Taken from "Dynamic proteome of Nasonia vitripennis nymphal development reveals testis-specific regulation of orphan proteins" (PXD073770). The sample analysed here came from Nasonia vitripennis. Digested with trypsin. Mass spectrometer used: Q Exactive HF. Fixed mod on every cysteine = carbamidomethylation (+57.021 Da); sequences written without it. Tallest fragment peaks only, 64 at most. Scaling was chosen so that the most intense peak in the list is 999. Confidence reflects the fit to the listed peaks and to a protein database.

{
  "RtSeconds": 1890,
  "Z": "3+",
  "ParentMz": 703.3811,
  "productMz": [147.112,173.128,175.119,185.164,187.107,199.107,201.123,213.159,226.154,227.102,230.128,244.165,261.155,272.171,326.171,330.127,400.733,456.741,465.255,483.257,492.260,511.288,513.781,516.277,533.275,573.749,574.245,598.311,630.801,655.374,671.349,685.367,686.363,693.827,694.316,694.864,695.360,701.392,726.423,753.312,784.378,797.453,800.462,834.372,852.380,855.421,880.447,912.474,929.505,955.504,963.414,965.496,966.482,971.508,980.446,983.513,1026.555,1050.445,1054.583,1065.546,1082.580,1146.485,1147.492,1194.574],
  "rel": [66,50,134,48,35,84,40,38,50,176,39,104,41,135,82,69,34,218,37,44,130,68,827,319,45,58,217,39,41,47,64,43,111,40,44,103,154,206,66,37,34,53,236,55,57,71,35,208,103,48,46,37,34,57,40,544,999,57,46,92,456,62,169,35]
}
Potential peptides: {"KPLTSQAADAVPEVGKPQGSK": "99%"}
Chemical formula: C91H154N26O31 | Precursor error: -2.8 ppm | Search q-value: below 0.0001 | Precursor neutral mass: 2107.121 Da | Residues the ladder does not order: K1-P2, L3-Q6, G15-K16, P17-S20
Marked peaks:
- y_1, 147.112
- internal PE-CO, 199.107
- b_2, 226.154
- internal PE, 227.102
- internal VPE, 326.171
- y_8++, 400.733
- b_9++, 456.741
- y_9++, 465.255
- b_10-H2O++, 483.257
- b_10++, 492.260
- internal PEVGK, 511.288
- y_10++, 513.781
- y_5, 516.277
- b_6, 655.374
- y_7, 701.392
- b_8, 797.453
- y_8, 800.462
- b_9, 912.474
- y_9, 929.505
- b_10-H2O, 965.496
- b_10-NH3, 966.482
- b_10, 983.513
- y_10, 1026.555
- a_11, 1054.583
- b_11-NH3, 1065.546
- b_11, 1082.580